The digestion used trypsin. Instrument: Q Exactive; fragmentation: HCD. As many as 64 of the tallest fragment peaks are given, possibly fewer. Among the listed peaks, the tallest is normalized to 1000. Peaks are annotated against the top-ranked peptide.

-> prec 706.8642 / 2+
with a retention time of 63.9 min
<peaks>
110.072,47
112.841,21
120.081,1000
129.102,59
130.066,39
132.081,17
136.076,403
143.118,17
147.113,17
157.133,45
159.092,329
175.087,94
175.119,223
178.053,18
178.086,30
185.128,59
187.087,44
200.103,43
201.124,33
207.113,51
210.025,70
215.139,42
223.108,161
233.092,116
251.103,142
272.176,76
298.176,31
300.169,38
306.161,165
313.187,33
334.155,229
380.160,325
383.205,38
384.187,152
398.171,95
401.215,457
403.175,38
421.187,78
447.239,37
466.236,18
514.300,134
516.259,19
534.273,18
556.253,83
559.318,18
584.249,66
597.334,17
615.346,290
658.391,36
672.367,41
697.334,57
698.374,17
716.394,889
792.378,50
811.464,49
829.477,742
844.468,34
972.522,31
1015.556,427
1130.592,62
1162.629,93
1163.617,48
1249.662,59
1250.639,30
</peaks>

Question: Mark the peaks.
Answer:
175.119  y1 +R
401.215  y3 +PE
514.300  y4 +I
615.346  y5 +T
716.394  y6 +T
829.477  y7 +L
1015.556  y8 +W
1162.629  y9 +F
1249.662  y10 +S
251.103  b2 +YS
398.171  b3 +F
584.249  b4 +W
697.334  b5 +L
383.205  y3-H2O
384.187  y3-NH3
597.334  y5-H2O
811.464  y7-H2O
233.092  b2-H2O
380.160  b3-H2O
223.108  a2
556.253  a4
215.139  internal LT
272.176  internal WL-CO
300.169  internal WL
306.161  internal FW-CO
334.155  internal FW
403.175  internal SFW-H2O
421.187  internal SFW
447.239  internal FWL
534.273  internal SFWL
120.081  F immonium
136.076  Y immonium
159.092  W immonium

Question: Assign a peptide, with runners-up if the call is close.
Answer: YSFWLTTIPER, probability 99%

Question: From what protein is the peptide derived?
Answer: Collagen IV NC1 domain-containing protein (COL4A2, A0ABI7WGK8), residues 1672 to 1682.

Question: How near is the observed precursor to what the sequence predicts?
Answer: Theory gives m/z 706.8641; the error is then +0.2 ppm.

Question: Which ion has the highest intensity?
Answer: Peak at m/z 120.081, assigned F immonium: the immonium ion of phenylalanine.

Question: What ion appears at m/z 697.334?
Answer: m/z 697.334: b5, the first 5 residues (YSFWL), charge 1+.